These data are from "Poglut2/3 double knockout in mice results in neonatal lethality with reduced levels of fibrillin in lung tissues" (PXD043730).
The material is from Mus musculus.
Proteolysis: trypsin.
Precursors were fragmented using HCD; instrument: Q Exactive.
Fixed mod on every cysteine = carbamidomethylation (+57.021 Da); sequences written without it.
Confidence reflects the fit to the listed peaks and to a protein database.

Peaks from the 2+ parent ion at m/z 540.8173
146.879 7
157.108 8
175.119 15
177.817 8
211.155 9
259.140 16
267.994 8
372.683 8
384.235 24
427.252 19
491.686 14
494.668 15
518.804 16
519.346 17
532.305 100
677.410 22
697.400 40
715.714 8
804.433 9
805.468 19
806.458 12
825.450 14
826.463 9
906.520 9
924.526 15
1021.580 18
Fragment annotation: 532.305 parent-NH3++, 697.400 y6, 384.235 b3, 677.410 b6, 805.468 b7, 259.140 y2-NH3, 924.526 y8, 175.119 y1, 825.450 y7, 906.520 b8, 157.108 y1-H2O
Interpretation: RVQPPVQTR - confident
PTMs: none
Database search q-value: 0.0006
Protein: Latent-transforming growth factor beta-binding protein 2 (Ltbp2, O08999)
Protein positions: 114-122
Protein's organism: Mus musculus
Precursor neutral mass: 1079.620 Da
Residues whose order the peaks leave open: P4-V6